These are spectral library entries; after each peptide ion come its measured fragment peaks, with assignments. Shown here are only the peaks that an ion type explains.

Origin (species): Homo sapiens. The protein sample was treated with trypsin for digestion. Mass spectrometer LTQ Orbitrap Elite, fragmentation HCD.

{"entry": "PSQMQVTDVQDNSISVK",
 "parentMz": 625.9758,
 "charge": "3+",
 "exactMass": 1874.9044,
 "moz": [129.102, 130.086, 147.112, 187.107, 201.123, 217.081, 260.104, 295.140, 313.150, 316.149, 333.213, 416.192, 436.723, 444.192, 446.292, 533.334, 555.224, 572.248, 647.370, 671.316, 762.399, 869.376, 873.432, 887.395, 890.457, 989.518, 1104.555, 1205.592],
 "int": [13, 18, 42, 30, 13, 28, 13, 36, 52, 18, 60, 16, 20, 64, 15, 16, 12, 100, 38, 60, 92, 13, 53, 67, 80, 16, 20, 12],
 "assignment": ["y1-H2O+", "y1-NH3+", "y1+", "internal SV", "internal VT", "internal TD", "internal QM", "b3-H2O+", "b3+", "internal VTD", "y3+", "a4+", "y8-H2O++", "b4+", "y4+", "y5+", "b5-NH3+", "b5+", "y6+", "b6+", "y7+", "b8-H2O+", "y8-NH3+", "b8+", "y8+", "y9+", "y10+", "y11+"]}
Match confidence: confident

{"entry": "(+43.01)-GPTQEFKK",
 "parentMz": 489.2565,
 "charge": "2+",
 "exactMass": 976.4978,
 "moz": [120.081, 129.102, 130.086, 147.113, 171.112, 199.108, 230.113, 275.207, 276.170, 281.124, 359.155, 381.711, 390.714, 422.276, 430.235, 430.731, 439.242, 456.208, 480.742, 533.310, 551.319, 661.367, 662.351, 679.376, 762.414, 780.424],
 "int": [13, 86, 33, 66, 25, 12, 8, 25, 22, 9, 9, 30, 10, 28, 8, 13, 94, 11, 26, 14, 34, 13, 37, 56, 11, 100],
 "assignment": ["Imm-F", "y1-H2O+", "y1-NH3+", "y1+", "internal PT-CO", "internal PT", "internal TQ", "y2+", "internal FK", "b3-H2O+", "internal TQE", "y6-H2O++", "y6++", "y3+", "y7-H2O++", "y7-NH3++", "y7++", "internal PTQE", "precursor-NH3++", "y4-H2O+", "y4+", "y5-H2O+", "y5-NH3+", "y5+", "y6-H2O+", "y6+"]}
Match confidence: probable

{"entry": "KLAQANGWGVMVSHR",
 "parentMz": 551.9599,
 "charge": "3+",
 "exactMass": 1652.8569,
 "moz": [159.091, 175.118, 200.106, 225.097, 295.150, 312.177, 315.162, 399.210, 455.235, 463.747, 481.248, 498.278, 609.334, 629.318, 666.356, 683.383, 728.385, 785.407, 909.459, 926.483, 1025.550, 1213.579],
 "int": [47, 22, 6, 5, 4, 6, 13, 40, 4, 7, 5, 48, 5, 100, 9, 18, 16, 70, 8, 25, 13, 5],
 "assignment": ["Imm-W", "y1+", "y3++", "internal SH", "y2-NH3+", "y2+", "y5++", "y3+", "b9-NH3++", "b9++", "y4-NH3+", "y4+", "b6-NH3+", "y5+", "b7-NH3+", "b7+", "y6+", "y7+", "b9-NH3+", "b9+", "b10+", "y11+"]}
Match confidence: confident

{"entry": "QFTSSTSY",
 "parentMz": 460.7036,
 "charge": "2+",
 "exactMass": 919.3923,
 "moz": [120.080, 136.075, 161.091, 171.076, 182.081, 189.088, 231.113, 248.140, 249.123, 251.103, 258.120, 259.106, 269.113, 276.135, 359.170, 360.154, 377.181, 446.201, 447.191, 533.234],
 "int": [10, 79, 4, 12, 100, 6, 26, 13, 4, 11, 8, 6, 32, 11, 9, 14, 8, 12, 4, 5],
 "assignment": ["Imm-F", "Imm-Y", "internal TS-CO", "internal TS-H2O", "y1+", "internal TS", "internal FT-H2O", "a2+", "internal FT", "y2-H2O+", "b2-H2O+", "b2-NH3+", "y2+", "b2+", "b3-H2O+", "b3-NH3+", "b3+", "b4-H2O+", "b4-NH3+", "b5-H2O+"]}
Match confidence: probable